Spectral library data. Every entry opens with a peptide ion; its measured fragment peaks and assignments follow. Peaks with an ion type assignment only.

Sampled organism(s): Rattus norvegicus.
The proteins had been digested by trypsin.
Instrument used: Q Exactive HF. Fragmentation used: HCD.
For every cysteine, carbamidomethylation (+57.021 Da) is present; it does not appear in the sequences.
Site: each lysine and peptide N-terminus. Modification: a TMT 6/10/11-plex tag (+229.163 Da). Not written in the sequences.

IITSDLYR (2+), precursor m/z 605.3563
[872.532, 12] b6
[867.460, 12] y7
[759.446, 38] b5
[456.337, 8] b2
[451.268, 30] y3
[343.255, 28] b1
[321.156, 8] y2-NH3
[315.260, 16] a1
[230.170, 100] cleaved tag
[175.119, 86] y1
[158.093, 16] y1-NH3
[136.076, 21] immonium Y
[112.087, 12] immonium R-NH3
Probability correct: 99%

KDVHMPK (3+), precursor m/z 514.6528
[840.502, 8] y5
[801.523, 11] b3
[741.429, 8] y4
[702.462, 19] b2
[604.371, 21] y3
[535.317, 31] b5++
[473.330, 100] y2
[469.796, 63] b4++
[401.267, 14] b3++
[376.276, 44] y1
[351.732, 59] b2++
[230.171, 65] cleaved tag
[110.072, 71] immonium H
Probability correct: 99%